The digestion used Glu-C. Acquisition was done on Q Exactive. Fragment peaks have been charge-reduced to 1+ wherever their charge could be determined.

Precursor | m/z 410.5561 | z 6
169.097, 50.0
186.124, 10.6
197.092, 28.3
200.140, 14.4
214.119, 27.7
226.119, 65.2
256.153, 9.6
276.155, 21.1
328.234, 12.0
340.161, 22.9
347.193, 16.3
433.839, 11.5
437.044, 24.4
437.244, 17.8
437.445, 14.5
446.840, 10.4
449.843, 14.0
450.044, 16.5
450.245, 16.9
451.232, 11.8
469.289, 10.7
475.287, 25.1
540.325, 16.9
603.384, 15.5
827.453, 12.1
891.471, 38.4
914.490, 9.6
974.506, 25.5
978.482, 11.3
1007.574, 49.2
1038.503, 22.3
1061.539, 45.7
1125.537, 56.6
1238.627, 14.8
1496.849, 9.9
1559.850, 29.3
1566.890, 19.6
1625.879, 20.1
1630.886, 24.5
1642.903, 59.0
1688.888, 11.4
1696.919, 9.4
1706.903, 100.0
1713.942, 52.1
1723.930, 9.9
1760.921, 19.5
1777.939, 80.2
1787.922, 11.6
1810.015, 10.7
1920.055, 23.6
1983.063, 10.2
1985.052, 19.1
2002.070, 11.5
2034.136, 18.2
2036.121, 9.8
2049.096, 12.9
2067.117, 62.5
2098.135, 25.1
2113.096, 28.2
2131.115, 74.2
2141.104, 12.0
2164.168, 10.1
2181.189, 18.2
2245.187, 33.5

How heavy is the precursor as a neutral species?
2457.293 Da, where the mass equals 6 times (m/z − 1.00728).

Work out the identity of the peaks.
| m/z | ion |
|---|---|
| 186.124 | a2 |
| 197.092 | b2-NH3 |
| 214.119 | b2 |
| 276.155 | y2 |
| 328.234 | internal-KKA |
| 340.161 | internal-NPQ |
| 347.193 | y3 |
| 469.289 | internal-ARLQ |
| 475.287 | y4 |
| 603.384 | y5 |
| 891.471 | y7 |
| 974.506 | y8-CH4SO |
| 1038.503 | y8 |
| 1061.539 | y9-CH4SO |
| 1125.537 | y9 |
| 1238.627 | y10 |
| 1642.903 | y14-CH4SO |
| 1688.888 | y14-H2O |
| 1706.903 | y14 |
| 1713.942 | y15-CH4SO |
| 1760.921 | y15-NH3 |
| 1777.939 | y15 |
| 2002.070 | y17-H2O |
| 2131.115 | y18-NH3 |
| 2181.189 | y19-CH4SO |
| 2245.187 | y19 |

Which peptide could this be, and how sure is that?
1. VNPQNKAARLQISM[Oxidation]C[Carbamidomethyl]QKKAKE - 99%

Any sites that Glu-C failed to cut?
There are none.

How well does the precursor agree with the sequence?
-0.6 ppm, based on a calculated m/z of 410.5563.